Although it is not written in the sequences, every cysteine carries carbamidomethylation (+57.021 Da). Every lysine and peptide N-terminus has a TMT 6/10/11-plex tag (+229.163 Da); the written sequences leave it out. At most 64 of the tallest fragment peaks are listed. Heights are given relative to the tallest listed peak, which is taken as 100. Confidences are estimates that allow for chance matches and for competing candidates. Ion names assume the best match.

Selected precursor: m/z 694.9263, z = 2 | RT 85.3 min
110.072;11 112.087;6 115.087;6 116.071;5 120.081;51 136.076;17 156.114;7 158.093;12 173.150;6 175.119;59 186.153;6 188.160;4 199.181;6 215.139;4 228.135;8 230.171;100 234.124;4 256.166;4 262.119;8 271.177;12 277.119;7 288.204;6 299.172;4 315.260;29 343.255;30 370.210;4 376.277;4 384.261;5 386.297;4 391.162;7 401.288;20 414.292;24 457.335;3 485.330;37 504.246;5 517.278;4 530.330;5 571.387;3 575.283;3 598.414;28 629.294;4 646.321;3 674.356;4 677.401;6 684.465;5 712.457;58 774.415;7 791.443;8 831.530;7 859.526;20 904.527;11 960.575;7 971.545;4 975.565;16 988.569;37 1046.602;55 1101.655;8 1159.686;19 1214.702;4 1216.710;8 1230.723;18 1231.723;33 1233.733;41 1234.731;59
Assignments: [(175.119, "y1 +R"), (288.204, "y2 +L"), (401.288, "y3 +L"), (530.330, "y4 +E"), (677.401, "y5 +F"), (791.443, "y6 +N"), (904.527, "y7 +L"), (975.565, "y8 +A"), (1046.602, "y9 +A"), (343.255, "b1 +I"), (414.292, "b2 +A"), (485.330, "b3 +A"), (598.414, "b4 +L"), (712.457, "b5 +N"), (859.526, "b6 +F"), (988.569, "b7 +E"), (1101.655, "b8 +L"), (158.093, "y1-NH3"), (271.177, "y2-NH3"), (384.261, "y3-NH3"), (774.415, "y6-NH3"), (971.545, "b7-NH3"), (315.260, "a1"), (386.297, "a2"), (457.335, "a3"), (684.465, "a5"), (831.530, "a6"), (960.575, "a7"), (228.135, "internal LN"), (234.124, "internal NF-CO"), (256.166, "internal AAL"), (262.119, "internal NF"), (277.119, "internal FE"), (299.172, "internal ALN"), (370.210, "internal AALN"), (391.162, "internal NFE"), (504.246, "internal LNFE"), (112.087, "imm. R-NH3"), (120.081, "imm. F"), (230.171, "tag ion")]
Ranked matches:
* IAALNFELLR (99%)
Modified residues: only the fixed ones
Elemental formula: C62[13C]4H110N15[15N]O16
Monoisotopic mass: 1387.8390 Da
Share of listed intensity explained: 72%
Bonds covered: 9 of 9
Organism: Drosophila melanogaster
Observed mass: 1387.838 Da
Stretches of unproven order: none

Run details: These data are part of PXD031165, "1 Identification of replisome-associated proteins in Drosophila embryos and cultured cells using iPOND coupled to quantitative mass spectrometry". The sample material stems from Drosophila melanogaster. The sample: extract: iPOND streptavidin pull-down of EdU-labelled nascent chromatin; multiplexed conditions: EdU pulse and thymidine chase replicates. Digestion was done with trypsin. Dissociation method: HCD.